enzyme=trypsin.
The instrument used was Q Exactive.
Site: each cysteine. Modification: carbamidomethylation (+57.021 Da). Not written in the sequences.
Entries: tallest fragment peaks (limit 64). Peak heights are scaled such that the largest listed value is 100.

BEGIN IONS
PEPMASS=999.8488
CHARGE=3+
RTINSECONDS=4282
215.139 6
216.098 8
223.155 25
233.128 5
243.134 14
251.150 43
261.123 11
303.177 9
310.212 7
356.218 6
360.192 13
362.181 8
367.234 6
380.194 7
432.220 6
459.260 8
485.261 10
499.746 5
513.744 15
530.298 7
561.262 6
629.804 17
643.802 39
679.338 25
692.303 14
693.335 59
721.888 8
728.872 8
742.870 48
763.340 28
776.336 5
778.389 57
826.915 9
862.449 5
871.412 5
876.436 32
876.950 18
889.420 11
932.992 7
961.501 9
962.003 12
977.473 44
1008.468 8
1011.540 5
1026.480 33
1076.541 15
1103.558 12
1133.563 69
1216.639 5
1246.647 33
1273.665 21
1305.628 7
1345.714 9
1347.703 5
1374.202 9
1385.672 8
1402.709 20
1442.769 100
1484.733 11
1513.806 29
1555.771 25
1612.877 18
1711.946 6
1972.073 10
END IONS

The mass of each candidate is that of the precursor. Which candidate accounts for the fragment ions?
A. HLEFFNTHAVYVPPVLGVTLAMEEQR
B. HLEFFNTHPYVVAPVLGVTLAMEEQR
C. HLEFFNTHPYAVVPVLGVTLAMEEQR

Pick B, HLEFFNTHPYVVAPVLGVTLAMEEQR. b and y ions that find a matching peak: 25 for A, 32 for B and 29 for C.

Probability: 99%
Peaks accounted for: 303.177 -> y2 | 432.220 -> y3 | 561.262 -> y4 | 692.303 -> y5 | 763.340 -> y6 | 977.473 -> y8 | 1076.541 -> y9 | 1133.563 -> y10 | 1246.647 -> y11 | 1345.714 -> y12 | 1442.769 -> y13 | 721.888 -> y13 2+ | 1513.806 -> y14 | 1612.877 -> y15 | 1711.946 -> y16 | 1972.073 -> y18 | 1374.202 -> y24 2+ | 251.150 -> b2 | 380.194 -> b3 | 889.420 -> b7 | 1026.480 -> b8 | 513.744 -> b8 2+ | 643.802 -> b10 2+ | 1385.672 -> b11 | 693.335 -> b11 2+ | 1484.733 -> b12 | 742.870 -> b12 2+ | 1555.771 -> b13 | 778.389 -> b13 2+ | 826.915 -> b14 2+ | 932.992 -> b16 2+ | 961.501 -> b17 2+ | 362.181 -> b3-H2O | 871.412 -> b7-H2O | 1008.468 -> b8-H2O | 223.155 -> a2 | 215.139 -> int(TL) | 216.098 -> int(NT) | 233.128 -> int(PY-CO) | 261.123 -> int(PY) | 310.212 -> int(PVL) | 360.192 -> int(PYV) | 367.234 -> int(VVAP) | 459.260 -> int(PYVV) | 530.298 -> int(PYVVA) | 962.003 -> b17 2+ isotope
Likely co-fragmented peptide: ELLEIEGLDEETIEVLR (2+), giving 243.134 -> b2 | 356.218 -> b3 | 485.261 -> b4 | 1103.558 -> y9 | 1216.639 -> y10 | 1273.665 -> y11 | 1402.709 -> y12